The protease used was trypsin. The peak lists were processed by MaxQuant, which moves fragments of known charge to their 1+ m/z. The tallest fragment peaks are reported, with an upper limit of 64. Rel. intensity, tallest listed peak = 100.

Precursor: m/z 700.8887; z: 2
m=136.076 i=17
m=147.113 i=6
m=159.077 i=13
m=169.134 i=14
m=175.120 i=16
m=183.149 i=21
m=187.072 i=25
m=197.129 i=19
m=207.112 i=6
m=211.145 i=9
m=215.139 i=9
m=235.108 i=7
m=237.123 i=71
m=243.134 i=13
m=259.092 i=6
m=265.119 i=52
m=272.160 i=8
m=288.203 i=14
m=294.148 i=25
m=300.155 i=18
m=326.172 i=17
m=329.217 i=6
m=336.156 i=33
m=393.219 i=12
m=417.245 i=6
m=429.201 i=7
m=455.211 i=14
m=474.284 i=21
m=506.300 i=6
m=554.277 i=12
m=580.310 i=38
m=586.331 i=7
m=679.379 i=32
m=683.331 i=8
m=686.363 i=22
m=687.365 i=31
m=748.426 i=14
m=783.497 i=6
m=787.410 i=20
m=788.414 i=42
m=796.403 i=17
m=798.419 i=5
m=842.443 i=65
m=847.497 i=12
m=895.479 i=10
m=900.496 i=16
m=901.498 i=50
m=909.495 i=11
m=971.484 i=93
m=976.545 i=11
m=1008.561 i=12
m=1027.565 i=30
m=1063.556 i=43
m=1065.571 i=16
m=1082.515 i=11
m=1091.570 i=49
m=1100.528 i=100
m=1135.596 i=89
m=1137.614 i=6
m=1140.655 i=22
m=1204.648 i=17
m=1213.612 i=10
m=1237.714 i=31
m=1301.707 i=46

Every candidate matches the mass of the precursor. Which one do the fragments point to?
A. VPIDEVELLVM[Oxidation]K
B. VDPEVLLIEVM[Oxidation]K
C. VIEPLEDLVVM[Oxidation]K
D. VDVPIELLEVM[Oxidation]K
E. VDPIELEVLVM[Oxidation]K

The answer is A, VPIDEVELLVM[Oxidation]K. Matched b and y ions: 14 for A, 6 for B, 7 for C, 6 for D and 11 for E.

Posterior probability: 99%
Peak identities: 1091.570: y9; 1301.707: y11; 1027.565: y9-CH4SO; 294.148: y2; 1140.655: y10-CH4SO; 197.129: b2; 1204.648: y10; 169.134: a2; 748.426: y6; 393.219: y3; 1008.561: b9; 847.497: y7; 554.277: b5; 976.545: y8; 895.479: b8; 783.497: y7-CH4SO; 506.300: y4; 147.113: y1; 329.217: y3-CH4SO